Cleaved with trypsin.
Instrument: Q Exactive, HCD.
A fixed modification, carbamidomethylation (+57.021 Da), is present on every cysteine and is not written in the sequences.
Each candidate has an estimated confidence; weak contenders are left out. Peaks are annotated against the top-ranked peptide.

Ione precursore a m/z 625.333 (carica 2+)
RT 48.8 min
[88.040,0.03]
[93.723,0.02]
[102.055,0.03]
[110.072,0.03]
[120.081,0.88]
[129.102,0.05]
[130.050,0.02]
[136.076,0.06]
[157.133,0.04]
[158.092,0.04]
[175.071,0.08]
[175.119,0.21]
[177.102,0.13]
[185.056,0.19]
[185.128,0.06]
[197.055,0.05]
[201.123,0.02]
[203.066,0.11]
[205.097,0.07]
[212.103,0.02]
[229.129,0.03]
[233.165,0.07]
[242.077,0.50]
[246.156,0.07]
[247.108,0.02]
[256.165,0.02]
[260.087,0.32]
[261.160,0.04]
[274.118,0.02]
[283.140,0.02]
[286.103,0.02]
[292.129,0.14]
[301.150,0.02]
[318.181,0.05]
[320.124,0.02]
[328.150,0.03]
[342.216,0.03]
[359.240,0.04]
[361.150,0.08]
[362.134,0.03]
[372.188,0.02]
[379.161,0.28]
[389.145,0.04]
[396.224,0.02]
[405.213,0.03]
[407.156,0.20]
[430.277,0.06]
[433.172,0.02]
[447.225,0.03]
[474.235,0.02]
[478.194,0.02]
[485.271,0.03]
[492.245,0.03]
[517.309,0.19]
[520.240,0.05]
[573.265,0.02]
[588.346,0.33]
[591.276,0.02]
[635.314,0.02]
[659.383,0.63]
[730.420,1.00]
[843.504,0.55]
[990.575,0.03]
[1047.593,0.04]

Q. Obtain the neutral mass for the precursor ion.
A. 1248.651 Da, calculated as (m/z − 1.00728) × 2.

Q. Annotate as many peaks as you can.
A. 175.119 -> y1, 246.156 -> y2, 359.240 -> y3, 430.277 -> y4, 517.309 -> y5, 588.346 -> y6, 659.383 -> y7, 730.420 -> y8, 843.504 -> y9, 990.575 -> y10, 1047.593 -> y11, 203.066 -> b2, 260.087 -> b3, 407.156 -> b4, 520.240 -> b5, 591.276 -> b6, 158.092 -> y1-NH3, 229.129 -> y2-NH3, 342.216 -> y3-NH3, 185.056 -> b2-H2O, 242.077 -> b3-H2O, 389.145 -> b4-H2O, 573.265 -> b6-H2O, 88.040 -> a1, 175.071 -> a2, 379.161 -> a4, 492.245 -> a5, 157.133 -> int. LA-CO, 177.102 -> int. GF-CO, 185.128 -> int. LA, 205.097 -> int. GF, 233.165 -> int. FL-CO, 256.165 -> int. LAA, 261.160 -> int. FL, 274.118 -> int. SGF-H2O, 292.129 -> int. SGF, 301.150 -> int. AAAS, 318.181 -> int. GFL, 405.213 -> int. SGFL, 120.081 -> immonium F

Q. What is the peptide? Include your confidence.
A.
1. DSGFLAAASALAR	very strong, 99%

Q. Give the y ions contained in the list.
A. y1, y2, y3, y4, y5, y6, y7, y8, y9, y10 and y11.